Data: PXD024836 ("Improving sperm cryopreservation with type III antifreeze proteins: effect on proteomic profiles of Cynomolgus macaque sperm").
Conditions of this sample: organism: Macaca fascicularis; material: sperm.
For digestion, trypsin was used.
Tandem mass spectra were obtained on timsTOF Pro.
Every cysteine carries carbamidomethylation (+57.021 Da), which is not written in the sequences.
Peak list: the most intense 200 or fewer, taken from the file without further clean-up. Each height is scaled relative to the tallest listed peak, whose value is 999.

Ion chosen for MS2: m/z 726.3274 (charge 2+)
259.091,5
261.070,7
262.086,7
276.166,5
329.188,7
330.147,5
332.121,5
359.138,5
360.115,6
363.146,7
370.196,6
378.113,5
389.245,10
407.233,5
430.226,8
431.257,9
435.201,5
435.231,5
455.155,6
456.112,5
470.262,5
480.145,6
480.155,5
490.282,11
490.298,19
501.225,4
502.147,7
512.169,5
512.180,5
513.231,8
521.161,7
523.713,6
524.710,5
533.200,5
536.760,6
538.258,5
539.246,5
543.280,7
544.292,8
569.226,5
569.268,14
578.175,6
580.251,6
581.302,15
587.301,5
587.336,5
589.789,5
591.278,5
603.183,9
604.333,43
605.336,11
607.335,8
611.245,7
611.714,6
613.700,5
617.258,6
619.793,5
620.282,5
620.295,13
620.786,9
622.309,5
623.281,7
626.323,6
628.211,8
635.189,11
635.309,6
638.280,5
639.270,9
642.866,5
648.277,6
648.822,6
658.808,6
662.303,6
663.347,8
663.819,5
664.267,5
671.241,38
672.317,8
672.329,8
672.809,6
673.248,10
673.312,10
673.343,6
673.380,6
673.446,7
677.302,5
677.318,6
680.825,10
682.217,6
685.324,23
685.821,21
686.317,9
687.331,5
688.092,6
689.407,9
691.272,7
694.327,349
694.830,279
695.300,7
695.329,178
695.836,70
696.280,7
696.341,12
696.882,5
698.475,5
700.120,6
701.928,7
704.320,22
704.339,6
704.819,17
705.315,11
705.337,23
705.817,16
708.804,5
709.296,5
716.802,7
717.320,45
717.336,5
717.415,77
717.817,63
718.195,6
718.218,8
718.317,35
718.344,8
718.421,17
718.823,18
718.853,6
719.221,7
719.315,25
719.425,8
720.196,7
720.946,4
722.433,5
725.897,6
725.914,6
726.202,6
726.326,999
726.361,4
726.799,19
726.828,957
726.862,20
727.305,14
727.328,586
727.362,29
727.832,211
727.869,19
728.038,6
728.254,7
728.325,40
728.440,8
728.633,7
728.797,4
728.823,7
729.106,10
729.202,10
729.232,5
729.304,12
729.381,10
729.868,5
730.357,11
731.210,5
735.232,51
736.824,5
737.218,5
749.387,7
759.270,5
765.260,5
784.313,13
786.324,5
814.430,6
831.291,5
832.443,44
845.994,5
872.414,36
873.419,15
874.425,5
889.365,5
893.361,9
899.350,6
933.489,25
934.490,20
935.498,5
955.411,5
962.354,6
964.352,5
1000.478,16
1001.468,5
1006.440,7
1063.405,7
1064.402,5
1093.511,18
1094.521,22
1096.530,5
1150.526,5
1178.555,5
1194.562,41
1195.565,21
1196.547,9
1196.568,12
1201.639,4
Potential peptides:
#1 QM(ox)T(-h2o)CTDINTLTR (toss-up)
Precursor neutral mass: 1450.640 Da
Peak labels:
mz,ion
726.33,precursor 2+
726.83,precursor 2+ M+1
727.33,precursor 2+ M+2
694.33,precursor-CH4SO 2+
694.83,precursor-CH4SO 2+ M+1
727.83,precursor 2+ M+3
695.33,precursor-CH4SO 2+ M+2
717.42,y6
695.84,precursor-CH4SO 2+ M+3
717.82,precursor-NH3 2+
735.23,b6
717.32,precursor-H2O 2+
832.44,y7
604.33,y5
671.24,b6-CH4SO
718.32,precursor-NH3 2+ M+1
933.49,y8
1094.52,y9 M+1
934.49,y8 M+1
490.30,y4
1093.51,y9
718.82,precursor-NH3 2+ M+2
605.34,y5 M+1
389.25,y3
603.18,b5-NH3
430.23,int. NTLT
1063.41,b9
814.43,y7-H2O
662.30,y11 2+
962.35,b8
276.17,y2
831.29,b7-NH3
359.14,b3
538.26,y9-H2O 2+
587.30,y5-NH3
935.50,y8 M+2
1064.40,b9 M+1